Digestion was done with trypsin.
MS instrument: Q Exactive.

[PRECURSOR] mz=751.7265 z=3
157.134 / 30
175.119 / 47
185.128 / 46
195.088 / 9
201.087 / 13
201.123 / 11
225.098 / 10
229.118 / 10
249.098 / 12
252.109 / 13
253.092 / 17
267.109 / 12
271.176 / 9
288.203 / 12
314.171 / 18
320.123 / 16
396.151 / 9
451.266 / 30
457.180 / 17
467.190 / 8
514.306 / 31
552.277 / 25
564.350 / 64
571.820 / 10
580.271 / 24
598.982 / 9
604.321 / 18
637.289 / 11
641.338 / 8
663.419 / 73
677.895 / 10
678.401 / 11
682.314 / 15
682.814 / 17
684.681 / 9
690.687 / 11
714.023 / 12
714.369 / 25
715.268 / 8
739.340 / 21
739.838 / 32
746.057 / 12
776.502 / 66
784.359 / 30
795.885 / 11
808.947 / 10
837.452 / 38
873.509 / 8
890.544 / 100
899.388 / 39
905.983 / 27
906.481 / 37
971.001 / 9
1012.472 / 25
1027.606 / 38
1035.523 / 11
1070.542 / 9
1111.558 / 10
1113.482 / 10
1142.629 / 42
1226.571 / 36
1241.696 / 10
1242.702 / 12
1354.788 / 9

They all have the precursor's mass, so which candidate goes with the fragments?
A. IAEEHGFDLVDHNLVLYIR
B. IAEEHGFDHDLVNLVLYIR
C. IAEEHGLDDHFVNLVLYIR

Option: A; peptide: IAEEHGFDLVDHNLVLYIR.

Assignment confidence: high, 99%
Fragment ions:
- 157.134: a(2)
- 175.119: y(1)
- 185.128: b(2)
- 195.088: int. HG
- 201.087: int. AE
- 201.123: int. DL-CO
- 225.098: int. DH-CO
- 229.118: int. DL
- 249.098: int. EH-H2O
- 252.109: int. HN
- 253.092: int. DH
- 267.109: int. EH
- 271.176: y(2)-NH3
- 288.203: y(2)
- 314.171: b(3)
- 320.123: int. GFD
- 396.151: int. EEH
- 451.266: y(3)
- 457.180: int. HGFD
- 467.190: int. AEEH
- 514.306: y(8)^2
- 552.277: a(5)
- 564.350: y(4)
- 571.820: y(9)^2
- 580.271: b(5)
- 637.289: b(6)
- 663.419: y(5)
- 677.895: y(11)^2
- 678.401: y(11)^2 13C
- 682.314: b(12)^2
- 682.814: b(12)^2 13C
- 739.340: b(13)^2
- 739.838: b(13)^2 13C
- 746.057: precursor-NH3^3
- 776.502: y(6)
- 784.359: b(7)
- 795.885: b(14)^2
- 808.947: y(13)^2
- 837.452: y(14)^2
- 890.544: y(7)
- 899.388: b(8)
- 905.983: y(15)^2
- 906.481: y(15)^2 13C
- 1012.472: b(9)
- 1027.606: y(8)
- 1070.542: y(18)^2
- 1142.629: y(9)
- 1226.571: b(11)
- 1241.696: y(10)
- 1242.702: y(10) 13C
- 1354.788: y(11)